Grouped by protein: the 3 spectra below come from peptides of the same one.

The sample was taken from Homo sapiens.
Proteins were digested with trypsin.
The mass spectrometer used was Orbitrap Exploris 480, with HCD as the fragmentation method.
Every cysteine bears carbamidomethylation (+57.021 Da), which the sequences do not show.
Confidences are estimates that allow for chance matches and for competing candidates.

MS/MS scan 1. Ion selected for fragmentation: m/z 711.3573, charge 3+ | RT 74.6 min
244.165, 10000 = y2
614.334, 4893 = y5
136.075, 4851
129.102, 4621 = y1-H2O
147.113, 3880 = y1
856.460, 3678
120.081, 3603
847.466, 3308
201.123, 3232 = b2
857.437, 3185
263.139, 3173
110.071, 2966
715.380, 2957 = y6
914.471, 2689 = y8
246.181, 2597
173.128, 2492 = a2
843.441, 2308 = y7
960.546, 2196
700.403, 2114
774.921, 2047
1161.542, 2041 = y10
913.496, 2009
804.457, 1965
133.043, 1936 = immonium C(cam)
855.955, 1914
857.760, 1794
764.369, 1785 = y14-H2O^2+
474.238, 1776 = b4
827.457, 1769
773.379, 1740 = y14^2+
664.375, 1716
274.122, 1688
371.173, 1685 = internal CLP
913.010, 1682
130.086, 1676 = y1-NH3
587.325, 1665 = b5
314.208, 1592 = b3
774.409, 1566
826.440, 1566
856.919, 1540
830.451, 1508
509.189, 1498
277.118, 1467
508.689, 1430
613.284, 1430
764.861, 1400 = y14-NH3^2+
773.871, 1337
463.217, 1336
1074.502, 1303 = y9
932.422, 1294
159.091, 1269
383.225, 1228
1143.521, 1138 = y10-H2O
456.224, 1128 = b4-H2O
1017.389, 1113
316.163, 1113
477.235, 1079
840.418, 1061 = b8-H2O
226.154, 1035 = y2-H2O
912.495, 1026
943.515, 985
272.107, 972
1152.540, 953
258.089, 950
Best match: SLLCLPSSISCAQTPCIPK
Conf.: 0.99

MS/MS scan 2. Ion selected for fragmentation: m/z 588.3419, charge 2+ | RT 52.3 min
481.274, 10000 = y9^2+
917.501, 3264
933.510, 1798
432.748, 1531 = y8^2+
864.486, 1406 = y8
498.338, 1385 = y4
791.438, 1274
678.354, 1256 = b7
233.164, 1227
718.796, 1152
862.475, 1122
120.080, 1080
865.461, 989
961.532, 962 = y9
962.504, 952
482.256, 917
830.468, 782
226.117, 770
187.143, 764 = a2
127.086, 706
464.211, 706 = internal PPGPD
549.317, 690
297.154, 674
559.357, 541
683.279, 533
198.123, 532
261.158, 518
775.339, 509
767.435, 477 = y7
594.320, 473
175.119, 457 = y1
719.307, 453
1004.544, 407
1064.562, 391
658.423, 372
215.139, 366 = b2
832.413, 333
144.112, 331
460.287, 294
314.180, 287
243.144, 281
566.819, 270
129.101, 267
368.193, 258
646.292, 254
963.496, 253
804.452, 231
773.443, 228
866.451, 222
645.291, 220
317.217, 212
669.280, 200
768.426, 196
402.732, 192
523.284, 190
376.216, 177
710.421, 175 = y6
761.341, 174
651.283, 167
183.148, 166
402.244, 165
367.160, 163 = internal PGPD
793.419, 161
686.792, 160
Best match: TLPPGPDPLLR
Conf.: 0.99
Probably mixed in: LFSGDVVLTAR (2+), giving b2 261.158, y4 460.287, y5 559.357, y6 658.423, y7 773.443, y8 830.468, y9 917.501, y10 1064.562

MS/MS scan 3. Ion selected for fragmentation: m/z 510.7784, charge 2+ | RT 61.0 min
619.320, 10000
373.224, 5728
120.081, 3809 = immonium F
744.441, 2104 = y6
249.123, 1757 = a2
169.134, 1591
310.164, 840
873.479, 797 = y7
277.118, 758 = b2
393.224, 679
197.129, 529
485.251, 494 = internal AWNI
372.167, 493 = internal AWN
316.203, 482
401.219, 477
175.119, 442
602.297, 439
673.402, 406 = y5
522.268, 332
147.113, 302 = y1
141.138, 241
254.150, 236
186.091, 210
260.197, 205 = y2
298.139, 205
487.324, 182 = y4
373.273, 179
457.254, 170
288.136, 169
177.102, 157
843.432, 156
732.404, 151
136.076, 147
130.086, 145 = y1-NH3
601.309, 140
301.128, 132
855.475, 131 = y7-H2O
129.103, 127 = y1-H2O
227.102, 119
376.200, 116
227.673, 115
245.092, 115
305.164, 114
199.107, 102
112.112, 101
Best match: FEAWNIIK
Conf.: 0.99

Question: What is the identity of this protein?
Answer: Pro-interleukin-16 (IL16, Q14005).

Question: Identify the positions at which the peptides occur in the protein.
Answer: TLPPGPDPLLR (933-943), SLLCLPSSISCAQTPCIPK (1001-1019), FEAWNIIK (1298-1305).

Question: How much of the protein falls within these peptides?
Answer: Covered: 38 of 1332 residues = 3%.